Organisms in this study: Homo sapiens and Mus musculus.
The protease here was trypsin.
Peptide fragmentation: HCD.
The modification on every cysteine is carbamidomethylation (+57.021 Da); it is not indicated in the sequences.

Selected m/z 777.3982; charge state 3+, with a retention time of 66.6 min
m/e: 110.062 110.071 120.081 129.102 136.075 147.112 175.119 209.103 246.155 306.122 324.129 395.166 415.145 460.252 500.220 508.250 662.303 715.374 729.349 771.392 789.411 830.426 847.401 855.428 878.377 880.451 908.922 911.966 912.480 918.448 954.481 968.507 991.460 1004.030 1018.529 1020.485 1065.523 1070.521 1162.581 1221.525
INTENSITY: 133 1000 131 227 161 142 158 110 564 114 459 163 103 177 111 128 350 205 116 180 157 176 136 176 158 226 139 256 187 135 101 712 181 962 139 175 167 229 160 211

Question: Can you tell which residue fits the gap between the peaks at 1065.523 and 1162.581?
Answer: A gap of 97.058 fits proline (P), residue mass 97.053.

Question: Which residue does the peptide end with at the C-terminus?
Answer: Arginine, R.

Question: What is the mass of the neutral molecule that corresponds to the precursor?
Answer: Result 2329.173 Da; calc: (m/z − 1.00728) × 3.

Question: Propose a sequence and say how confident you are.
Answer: DAHALIYRDLPFETLDVDAR
Conf.: 99%
Not ruled out: none

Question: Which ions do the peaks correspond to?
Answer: 175.119 -> y1 +R | 246.155 -> y2 +A | 460.252 -> y4 +VD | 789.411 -> y7 +TLD | 918.448 -> y8 +E | 1065.523 -> y9 +F | 1162.581 -> y10 +P | 855.428 -> y14²⁺ | 911.966 -> y15²⁺ +I | 968.507 -> y16²⁺ +L | 1004.030 -> y17²⁺ +A | 715.374 -> y18³⁺ +H | 324.129 -> b3 +DAH | 395.166 -> b4 +A | 508.250 -> b5 +L | 771.392 -> b13²⁺ | 306.122 -> b3-H2O | 209.103 -> AH internal | 110.071 -> imm H | 120.081 -> imm F | 136.075 -> imm Y